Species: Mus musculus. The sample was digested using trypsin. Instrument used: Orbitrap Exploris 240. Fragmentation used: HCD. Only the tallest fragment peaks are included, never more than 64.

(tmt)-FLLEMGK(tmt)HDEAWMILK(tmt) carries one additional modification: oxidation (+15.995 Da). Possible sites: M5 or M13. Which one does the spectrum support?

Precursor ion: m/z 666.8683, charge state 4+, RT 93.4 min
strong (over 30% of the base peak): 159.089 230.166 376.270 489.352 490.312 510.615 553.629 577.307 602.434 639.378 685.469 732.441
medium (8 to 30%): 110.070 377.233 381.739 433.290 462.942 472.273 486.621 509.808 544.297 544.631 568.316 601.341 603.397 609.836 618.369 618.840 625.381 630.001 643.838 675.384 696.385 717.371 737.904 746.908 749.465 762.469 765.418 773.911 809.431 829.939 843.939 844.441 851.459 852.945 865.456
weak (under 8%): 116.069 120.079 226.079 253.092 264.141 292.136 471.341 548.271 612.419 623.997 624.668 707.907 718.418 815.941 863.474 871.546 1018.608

Placement on M13 fits b9+++ at 510.615, b10+++ at 553.629 and b11+++ at 577.307; placement on M5 does not. The peptide is (tmt)-FLLEMGK(tmt)HDEAWM(ox)ILK(tmt); the site is M13.

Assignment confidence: 99%
Peak labels: 110.070 (immonium H); 120.079 (immonium F); 159.089 (immonium W); 230.166 (cleaved tag); 253.092 (internal HD); 376.270 (y1); 377.233 (b1); 471.341 (y2-H2O); 472.273 (b8+++); 489.352 (y2); 490.312 (b2); 510.615 (b9+++); 553.629 (b10+++); 568.316 (y7++); 577.307 (b11+++); 602.434 (y3); 603.397 (b3); 639.378 (b7++); 685.469 (y4-CH4SO); 707.907 (b8++); 732.441 (b4); 749.465 (y4); 765.418 (b9++); 829.939 (b10++); 863.474 (b5); 865.456 (b11++); 871.546 (y5-CH4SO)